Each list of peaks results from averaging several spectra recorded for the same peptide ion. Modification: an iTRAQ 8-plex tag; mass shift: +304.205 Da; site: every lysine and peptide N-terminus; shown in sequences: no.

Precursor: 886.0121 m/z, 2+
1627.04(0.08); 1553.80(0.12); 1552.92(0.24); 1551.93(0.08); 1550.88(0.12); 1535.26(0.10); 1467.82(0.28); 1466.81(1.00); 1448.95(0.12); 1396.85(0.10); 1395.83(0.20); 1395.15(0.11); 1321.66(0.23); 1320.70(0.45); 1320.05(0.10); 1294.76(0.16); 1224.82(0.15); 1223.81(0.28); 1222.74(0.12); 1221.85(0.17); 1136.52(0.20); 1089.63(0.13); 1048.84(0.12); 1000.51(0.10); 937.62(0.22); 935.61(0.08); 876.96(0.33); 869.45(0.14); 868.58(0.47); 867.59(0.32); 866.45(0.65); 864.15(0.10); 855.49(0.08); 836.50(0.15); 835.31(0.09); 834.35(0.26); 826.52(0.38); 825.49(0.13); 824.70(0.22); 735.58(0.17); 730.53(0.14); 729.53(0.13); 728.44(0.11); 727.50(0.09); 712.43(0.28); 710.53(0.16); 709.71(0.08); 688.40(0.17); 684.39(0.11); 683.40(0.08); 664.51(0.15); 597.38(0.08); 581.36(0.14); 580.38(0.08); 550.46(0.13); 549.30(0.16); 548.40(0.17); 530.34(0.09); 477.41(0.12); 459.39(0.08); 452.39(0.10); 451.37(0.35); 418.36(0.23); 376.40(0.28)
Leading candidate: ATASAQTTANVK
ID confidence: very high
Modified residues: only the fixed ones
Formula: C61[13C]14H131N21[15N]2O25
Theoretical neutral mass: 1770.0097 Da
Backbone bonds with an ion: 10 of 11
Taxon: Arabidopsis thaliana
Stretches of unproven order: A5-Q6
Labelled peaks: 376.40 (b1), 451.37 (y1), 452.39 (y1 M+1), 459.39 (b2-H2O), 477.41 (b2), 530.34 (b3-H2O), 548.40 (b3), 664.51 (y3), 688.40 (b5-H2O), 735.58 (y4), 834.35 (b6), 835.31 (b6 M+1), 836.50 (y5), 876.96 (p-H2O++), 935.61 (b7), 937.62 (y6), 1089.63 (b9-H2O), 1136.52 (y8), 1221.85 (b10), 1222.74 (b10 M+1), 1223.81 (y9), 1224.82 (y9 M+1), 1294.76 (y10), 1320.70 (b11), 1321.66 (b11 M+1), 1395.83 (y11), 1396.85 (y11 M+1)

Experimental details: The biological source of the sample is Arabidopsis thaliana. Dissociation method: CID. Low-resolution MS/MS; allow 0.5 m/z on fragment masses.